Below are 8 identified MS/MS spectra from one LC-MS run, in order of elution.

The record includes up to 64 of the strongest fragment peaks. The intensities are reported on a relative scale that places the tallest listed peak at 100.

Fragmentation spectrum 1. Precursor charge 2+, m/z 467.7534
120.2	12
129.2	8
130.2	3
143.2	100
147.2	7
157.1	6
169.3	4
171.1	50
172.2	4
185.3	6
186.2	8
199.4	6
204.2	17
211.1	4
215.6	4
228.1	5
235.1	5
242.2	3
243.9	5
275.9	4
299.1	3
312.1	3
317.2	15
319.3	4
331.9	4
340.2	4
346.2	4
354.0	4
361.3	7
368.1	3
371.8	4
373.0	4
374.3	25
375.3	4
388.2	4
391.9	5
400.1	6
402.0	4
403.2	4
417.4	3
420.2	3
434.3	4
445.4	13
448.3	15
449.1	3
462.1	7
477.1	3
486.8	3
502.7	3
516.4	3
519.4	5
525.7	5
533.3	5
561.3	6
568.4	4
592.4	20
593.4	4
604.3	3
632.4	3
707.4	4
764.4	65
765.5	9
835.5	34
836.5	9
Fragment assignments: 147.2: y1, 204.2: y2, 317.2: y3, 374.3: y4, 445.4: y5, 592.4: y6, 707.4: y7, 764.4: y8, 835.5: y9, 171.1: b2, 561.3: b6, 129.2: y1-H2O, 186.2: y2-H2O, 143.2: a2, 533.3: a6, 120.2: imm F, 375.3: y4 isotope, 593.4: y6 isotope, 765.5: y8 isotope, 836.5: y9 isotope
Putative peptide: VAGDFAGIGK [99%]
Calculated monoisotopic mass: 933.4920 Da | Share of listed intensity explained: 68% | Precursor neutral mass: 933.492 Da

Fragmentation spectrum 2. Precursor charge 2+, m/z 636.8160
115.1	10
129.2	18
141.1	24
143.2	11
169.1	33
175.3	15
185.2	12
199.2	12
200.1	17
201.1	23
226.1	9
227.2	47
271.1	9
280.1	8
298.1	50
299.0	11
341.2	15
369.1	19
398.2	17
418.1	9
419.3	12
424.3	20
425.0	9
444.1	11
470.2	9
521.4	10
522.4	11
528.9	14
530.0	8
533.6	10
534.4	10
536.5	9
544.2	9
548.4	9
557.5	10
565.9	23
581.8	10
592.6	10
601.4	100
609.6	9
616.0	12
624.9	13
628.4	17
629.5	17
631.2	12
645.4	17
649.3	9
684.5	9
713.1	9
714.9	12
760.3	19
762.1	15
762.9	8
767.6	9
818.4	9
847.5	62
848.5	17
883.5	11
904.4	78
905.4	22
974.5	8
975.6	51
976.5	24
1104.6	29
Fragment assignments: 175.3: y1, 419.3: y3, 548.4: y4, 649.3: y5, 847.5: y7, 424.3: y7++, 904.4: y8, 975.6: y9, 1104.6: y10, 601.4: y11++, 169.1: b2, 298.1: b3, 369.1: b4, 280.1: b3-H2O, 141.1: a2, 341.2: a4, 398.2: a5, 848.5: y7 isotope, 905.4: y8 isotope, 976.5: y9 isotope
Putative peptide: APEAGPTTELMR [99%]
Calculated monoisotopic mass: 1271.6180 Da | Share of listed intensity explained: 53% | Source protein: SAM-dependent methyltransferase (BK022_17430, A0A1S1P4Z0) | Precursor neutral mass: 1271.617 Da

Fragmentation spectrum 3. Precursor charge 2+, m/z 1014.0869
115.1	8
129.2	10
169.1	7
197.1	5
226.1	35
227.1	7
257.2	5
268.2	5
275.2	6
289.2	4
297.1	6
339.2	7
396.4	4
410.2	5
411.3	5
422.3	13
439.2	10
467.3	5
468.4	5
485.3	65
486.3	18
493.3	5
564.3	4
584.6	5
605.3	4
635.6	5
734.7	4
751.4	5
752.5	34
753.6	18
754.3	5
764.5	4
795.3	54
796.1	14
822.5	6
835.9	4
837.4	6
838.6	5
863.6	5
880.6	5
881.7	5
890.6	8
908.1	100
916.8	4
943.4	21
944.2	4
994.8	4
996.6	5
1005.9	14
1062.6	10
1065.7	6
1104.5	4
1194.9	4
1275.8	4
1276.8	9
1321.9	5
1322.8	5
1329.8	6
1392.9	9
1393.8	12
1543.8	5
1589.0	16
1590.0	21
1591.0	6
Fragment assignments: 275.2: y2, 485.3: y4, 752.5: y7, 880.6: y8, 1321.9: y12, 1392.9: y13, 1589.0: y15, 795.3: y15++, 943.4: y18++, 439.2: b5, 1275.8: b13, 257.2: y2-H2O, 467.3: y4-H2O, 468.4: y4-NH3, 863.6: y8-NH3, 197.1: b3-NH3, 422.3: b5-NH3, 115.1: a2, 129.2: y1-H2O or y2-H2O++, 1005.9: parent-NH3++, 486.3: y4 isotope, 753.6: y7 isotope, 1322.8: y12 isotope
Putative peptide: AAAPQPVAQEALQPAVPIKK [90%]
Calculated monoisotopic mass: 2026.1575 Da | Share of listed intensity explained: 48% | Source protein: Transcriptional regulatory protein mucR (mucR, A0A2N9AZ28) | Precursor neutral mass: 2026.159 Da

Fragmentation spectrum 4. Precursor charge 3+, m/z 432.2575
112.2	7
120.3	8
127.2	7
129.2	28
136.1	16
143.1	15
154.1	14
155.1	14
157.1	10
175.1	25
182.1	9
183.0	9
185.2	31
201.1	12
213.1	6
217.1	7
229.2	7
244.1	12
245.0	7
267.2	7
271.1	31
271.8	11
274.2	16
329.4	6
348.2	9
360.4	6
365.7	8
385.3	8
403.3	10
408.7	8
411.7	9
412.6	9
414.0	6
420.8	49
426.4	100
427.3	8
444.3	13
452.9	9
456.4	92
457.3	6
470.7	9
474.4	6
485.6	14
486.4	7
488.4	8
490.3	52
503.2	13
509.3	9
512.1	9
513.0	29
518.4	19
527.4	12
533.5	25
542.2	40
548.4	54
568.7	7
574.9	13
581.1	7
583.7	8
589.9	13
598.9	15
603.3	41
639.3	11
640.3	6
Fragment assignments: 175.1: y1, 420.8: y7++, 456.4: y8++, 513.0: y9++, 548.4: y10++, 271.1: b3, 157.1: y1-H2O, 182.1: b2-H2O, 385.3: y3 or y6++, 639.3: b7 or y5-NH3, 426.4: parent-H2O+++
Putative peptide: QAALAALDRLPR [99%]
Calculated monoisotopic mass: 1293.7517 Da | Share of listed intensity explained: 38% | Precursor neutral mass: 1293.751 Da

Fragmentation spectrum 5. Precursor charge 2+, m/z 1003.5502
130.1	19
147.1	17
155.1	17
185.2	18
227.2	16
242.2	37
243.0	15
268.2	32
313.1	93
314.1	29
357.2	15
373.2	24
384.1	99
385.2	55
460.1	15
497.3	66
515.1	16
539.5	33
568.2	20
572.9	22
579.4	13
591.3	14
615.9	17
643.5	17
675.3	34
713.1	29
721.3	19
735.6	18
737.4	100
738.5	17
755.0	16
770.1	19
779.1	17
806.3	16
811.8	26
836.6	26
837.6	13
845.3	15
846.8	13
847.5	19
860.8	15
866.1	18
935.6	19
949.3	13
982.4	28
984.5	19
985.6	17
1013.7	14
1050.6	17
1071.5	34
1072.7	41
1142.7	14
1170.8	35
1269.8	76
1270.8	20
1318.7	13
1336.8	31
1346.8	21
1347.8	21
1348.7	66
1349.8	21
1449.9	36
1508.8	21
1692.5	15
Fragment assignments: 147.1: y1, 737.4: y7, 836.6: y8, 935.6: y9, 1072.7: y10, 1336.8: y12, 1449.9: y13, 1071.5: b10, 1170.8: b11, 1269.8: b12, 130.1: y1-NH3, 1318.7: y12-H2O, 155.1: b2-H2O, 268.2: b3-H2O, 539.5: b6-H2O, 1142.7: a11, 738.5: y7 isotope, 837.6: y8 isotope, 1270.8: b12 isotope
Putative peptide: ATLTGILTYHVVPGTYTAK [90%]
Calculated monoisotopic mass: 2005.0884 Da | Share of listed intensity explained: 34% | Precursor neutral mass: 2005.086 Da

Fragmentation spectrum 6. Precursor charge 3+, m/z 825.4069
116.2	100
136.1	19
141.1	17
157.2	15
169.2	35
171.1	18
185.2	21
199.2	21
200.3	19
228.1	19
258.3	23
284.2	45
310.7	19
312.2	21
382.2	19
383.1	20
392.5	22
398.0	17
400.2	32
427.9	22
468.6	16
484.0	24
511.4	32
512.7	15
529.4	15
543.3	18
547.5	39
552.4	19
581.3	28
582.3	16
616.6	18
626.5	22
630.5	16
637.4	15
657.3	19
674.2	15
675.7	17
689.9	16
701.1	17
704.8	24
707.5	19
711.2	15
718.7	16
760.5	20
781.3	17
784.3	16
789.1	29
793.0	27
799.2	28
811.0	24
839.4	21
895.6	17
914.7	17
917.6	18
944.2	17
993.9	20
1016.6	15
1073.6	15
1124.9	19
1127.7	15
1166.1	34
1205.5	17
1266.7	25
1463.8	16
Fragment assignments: 116.2: y1, 284.2: y3, 781.3: y15++, 1073.6: y21++, 258.3: b3, 400.2: b5, 529.4: b6, 793.0: b17++, 511.4: b6-H2O, 895.6: b10-H2O, 169.2: y2-H2O or b2-H2O
Putative peptide: ADAAAESLPSTDAVLDGQHVELPAP [90%]
Calculated monoisotopic mass: 2473.1973 Da | Share of listed intensity explained: 26% | Source protein: Threonine--tRNA ligase (thrS, A0A2N9AS65) | Precursor neutral mass: 2473.199 Da

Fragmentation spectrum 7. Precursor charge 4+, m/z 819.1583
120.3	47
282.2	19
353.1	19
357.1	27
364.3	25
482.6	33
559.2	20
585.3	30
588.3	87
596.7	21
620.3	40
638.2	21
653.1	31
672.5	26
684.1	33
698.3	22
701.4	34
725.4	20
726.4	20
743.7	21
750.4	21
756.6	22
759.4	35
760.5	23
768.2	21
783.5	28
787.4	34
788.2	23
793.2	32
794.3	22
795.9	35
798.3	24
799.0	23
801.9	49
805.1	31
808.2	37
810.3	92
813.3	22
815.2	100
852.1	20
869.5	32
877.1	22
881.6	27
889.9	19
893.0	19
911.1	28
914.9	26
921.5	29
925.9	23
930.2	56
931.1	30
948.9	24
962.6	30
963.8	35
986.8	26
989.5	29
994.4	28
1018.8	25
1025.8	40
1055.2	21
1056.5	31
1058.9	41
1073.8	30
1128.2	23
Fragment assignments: 793.2: y6, 759.4: y14++, 881.6: y16++, 620.3: y17+++, 994.4: y18++, 1058.9: y20++, 869.5: y24+++, 756.6: b15++, 357.1: y3-H2O, 930.2: b9 or y17++
Putative peptide: IQIAGNADFLDGAEPEDAALALDGLDRFEAR [90%]
Calculated monoisotopic mass: 3272.5949 Da | Share of listed intensity explained: 17% | Source protein: Valine--tRNA ligase (valS, A0AAX3WGP4) | Precursor neutral mass: 3272.604 Da

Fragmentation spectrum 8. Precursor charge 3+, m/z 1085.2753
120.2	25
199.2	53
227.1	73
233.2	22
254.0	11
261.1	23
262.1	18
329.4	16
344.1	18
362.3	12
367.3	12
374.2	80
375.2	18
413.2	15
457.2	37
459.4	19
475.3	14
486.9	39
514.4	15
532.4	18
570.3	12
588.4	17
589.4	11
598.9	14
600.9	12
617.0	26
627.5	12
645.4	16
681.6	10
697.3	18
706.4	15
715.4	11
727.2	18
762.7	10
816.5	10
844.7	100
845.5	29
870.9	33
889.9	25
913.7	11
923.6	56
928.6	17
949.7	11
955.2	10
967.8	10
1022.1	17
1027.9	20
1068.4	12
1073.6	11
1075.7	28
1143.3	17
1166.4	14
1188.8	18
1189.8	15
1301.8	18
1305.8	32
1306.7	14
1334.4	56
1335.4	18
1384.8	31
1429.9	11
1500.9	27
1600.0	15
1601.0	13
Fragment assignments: 928.6: y8, 1075.7: y9, 1188.8: y10, 1301.8: y11, 1429.9: y12, 1500.9: y13, 1600.0: y14, 913.7: y16++, 870.9: y24+++, 889.9: y25+++, 923.6: y26+++, 227.1: b2, 374.2: b3, 588.4: b5, 645.4: b6, 570.3: b5-H2O, 627.5: b6-H2O, 199.2: a2, 459.4: a4, 120.2: imm F, 375.2: b3 isotope, 1189.8: y10 isotope, 1601.0: y14 isotope
Putative peptide: IIFLTGPVEDQGASLIVAQLLFLEAENPKK [90%]
Calculated monoisotopic mass: 3252.8010 Da | Share of listed intensity explained: 42% | Source protein: ATP-dependent Clp protease proteolytic subunit (clpP, A9W5F5) | Precursor neutral mass: 3252.804 Da

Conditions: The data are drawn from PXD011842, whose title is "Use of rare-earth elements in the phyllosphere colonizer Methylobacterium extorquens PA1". The sample was sourced from Methylorubrum extorquens PA1. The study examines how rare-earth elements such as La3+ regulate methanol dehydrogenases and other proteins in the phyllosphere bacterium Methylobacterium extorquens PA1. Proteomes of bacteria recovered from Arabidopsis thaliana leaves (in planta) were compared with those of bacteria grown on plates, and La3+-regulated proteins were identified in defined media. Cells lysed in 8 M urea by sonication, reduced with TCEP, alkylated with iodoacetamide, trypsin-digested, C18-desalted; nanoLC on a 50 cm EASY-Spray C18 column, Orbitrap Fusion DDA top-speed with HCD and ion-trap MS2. Proteins were digested with trypsin. The measurements used Orbitrap Fusion as the mass spectrometer and HCD for fragmentation. Fragment tolerance: 0.5 m/z.